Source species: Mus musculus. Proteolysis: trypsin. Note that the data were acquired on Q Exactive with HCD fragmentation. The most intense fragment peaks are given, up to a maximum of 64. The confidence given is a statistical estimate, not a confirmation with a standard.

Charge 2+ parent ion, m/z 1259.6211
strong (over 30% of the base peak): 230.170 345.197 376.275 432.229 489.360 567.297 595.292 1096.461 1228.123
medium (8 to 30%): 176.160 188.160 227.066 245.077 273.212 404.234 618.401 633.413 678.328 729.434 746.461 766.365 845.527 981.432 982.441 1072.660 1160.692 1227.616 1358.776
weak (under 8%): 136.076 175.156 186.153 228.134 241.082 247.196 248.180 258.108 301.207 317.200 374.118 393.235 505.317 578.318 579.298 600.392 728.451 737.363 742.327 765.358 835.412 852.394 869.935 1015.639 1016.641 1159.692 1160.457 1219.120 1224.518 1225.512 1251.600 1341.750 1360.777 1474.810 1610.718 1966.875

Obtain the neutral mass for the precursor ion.
In daltons, 2517.228, from (m/z − 1.00728) × 2.

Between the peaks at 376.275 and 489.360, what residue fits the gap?
The interval measures 113.085 and matches leucine or isoleucine (L/I), residue mass 113.084.

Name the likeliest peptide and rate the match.
(tmt)-DSYM(ox)SSEDQASGGIVQELK(tmt) 99%

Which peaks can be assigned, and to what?
136.076	immonium Y
227.066	ED-H2O internal
228.134	VQ internal
230.170	intact tag
245.077	ED internal
258.108	QE internal
317.200	a_1
345.197	b_1
376.275	y_1
404.234	a_2
432.229	b_2
489.360	y_2
567.297	a_3
595.292	b_3
600.392	y_3-H2O
618.401	y_3
678.328	b_4-CH4SO
728.451	y_4-H2O
729.434	y_4-NH3
742.327	b_4
746.461	y_4
765.358	b_5-CH4SO
845.527	y_5
852.394	b_6-CH4SO
981.432	b_7-CH4SO
982.441	b_7-CH4SO M+1
1015.639	y_7
1016.641	y_7 M+1
1072.660	y_8
1096.461	b_8-CH4SO
1159.692	y_9
1160.457	b_8
1224.518	b_9-CH4SO
1225.512	b_9-CH4SO M+1
1227.616	precursor-CH4SO^2
1341.750	y_11-NH3
1358.776	y_11

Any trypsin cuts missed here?
Count: 0.